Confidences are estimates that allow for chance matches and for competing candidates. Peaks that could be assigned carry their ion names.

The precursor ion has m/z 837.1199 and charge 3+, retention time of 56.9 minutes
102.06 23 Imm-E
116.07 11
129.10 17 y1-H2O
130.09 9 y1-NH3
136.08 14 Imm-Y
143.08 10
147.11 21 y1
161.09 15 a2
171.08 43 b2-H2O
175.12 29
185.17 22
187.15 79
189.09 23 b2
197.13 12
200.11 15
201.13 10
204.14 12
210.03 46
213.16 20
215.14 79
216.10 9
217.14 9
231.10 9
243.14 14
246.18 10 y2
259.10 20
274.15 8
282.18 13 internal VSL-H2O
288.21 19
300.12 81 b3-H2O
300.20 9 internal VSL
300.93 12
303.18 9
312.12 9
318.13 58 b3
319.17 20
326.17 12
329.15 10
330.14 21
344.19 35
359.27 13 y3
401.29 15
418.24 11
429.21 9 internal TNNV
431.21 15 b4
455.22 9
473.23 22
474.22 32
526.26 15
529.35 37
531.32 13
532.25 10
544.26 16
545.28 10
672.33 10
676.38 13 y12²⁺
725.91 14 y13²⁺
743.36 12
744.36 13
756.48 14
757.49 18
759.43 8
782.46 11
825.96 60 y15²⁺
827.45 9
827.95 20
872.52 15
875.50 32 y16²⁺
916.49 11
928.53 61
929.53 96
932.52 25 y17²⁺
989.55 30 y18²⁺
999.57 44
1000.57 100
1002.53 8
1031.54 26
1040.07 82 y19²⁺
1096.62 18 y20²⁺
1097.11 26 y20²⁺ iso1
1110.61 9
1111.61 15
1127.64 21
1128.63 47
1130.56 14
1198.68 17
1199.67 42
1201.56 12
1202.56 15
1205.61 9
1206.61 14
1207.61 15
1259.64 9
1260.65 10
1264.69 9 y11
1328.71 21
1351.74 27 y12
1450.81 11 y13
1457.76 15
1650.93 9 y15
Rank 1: STEITNNVSLVSSYAAIREDLVK
Match confidence: near certain
Modified residues: none; Calculated monoisotopic mass: 2508.3071 Da; Precursor error: +12.2 ppm; Matched intensity: 33%; Bond coverage: 13 of 22; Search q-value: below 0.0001
Probable co-eluting peptide: TLEEAQAGDNIGALLR [z=2] - 175.12 y1 | 215.14 b2 | 288.21 y2 | 344.19 b3 | 401.29 y3 | 473.23 b4 | 529.35 y5 | 544.26 b5 | 672.33 b6 | 756.48 y7 | 928.53 y9 | 999.57 y10 | 1127.64 y11

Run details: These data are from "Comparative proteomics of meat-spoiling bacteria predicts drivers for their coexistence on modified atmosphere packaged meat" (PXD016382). Sample conditions: material: bacterial cells; medium: meat simulation medium; time: exponential growth phase. enzyme=trypsin. Instrument = Q Exactive HF-X; fragmentation = HCD.